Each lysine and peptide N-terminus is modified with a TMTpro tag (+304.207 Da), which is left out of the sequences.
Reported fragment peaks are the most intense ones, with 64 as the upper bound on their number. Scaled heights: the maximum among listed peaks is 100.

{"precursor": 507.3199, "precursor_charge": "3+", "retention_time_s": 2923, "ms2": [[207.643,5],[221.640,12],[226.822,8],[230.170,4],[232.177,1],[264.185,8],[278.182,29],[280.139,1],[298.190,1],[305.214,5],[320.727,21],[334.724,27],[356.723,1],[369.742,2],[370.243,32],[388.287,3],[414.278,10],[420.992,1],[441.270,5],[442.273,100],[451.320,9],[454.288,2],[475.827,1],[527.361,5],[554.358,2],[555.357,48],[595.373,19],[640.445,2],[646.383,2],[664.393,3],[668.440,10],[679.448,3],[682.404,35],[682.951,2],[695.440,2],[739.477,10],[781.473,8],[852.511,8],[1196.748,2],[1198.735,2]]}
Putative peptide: HIIAVSSGK
Reliability: confident
Mods: only the fixed ones; Intensity explained: 83%; Bond coverage: 7 of 8; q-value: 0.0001; Protein match: Iron-sulfur cluster carrier protein (mrp, Q6MNU8); Taxon: Bdellovibrio bacteriovorus; Precursor neutral mass: 1518.938 Da
Fragment assignments:
221.640	b1++
278.182	b2++
298.190	y3++
305.214	intact tag
334.724	b3++
370.243	b4++
414.278	a1
442.273	b1
451.320	y1
454.288	b6-H2O++
527.361	a2
555.357	b2
595.373	y3
640.445	a3
664.393	y4-H2O
668.440	b3
682.404	y4
739.477	b4
781.473	y5
852.511	y6

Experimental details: The biological material was derived from Bdellovibrio bacteriovorus HD100. The sample: strain: HD100 and K-12 MG1655; material: cell pellet; genotype: wild type; medium: Ca/HEPES buffer. Digestion: trypsin. Instrument | Orbitrap Fusion Lumos.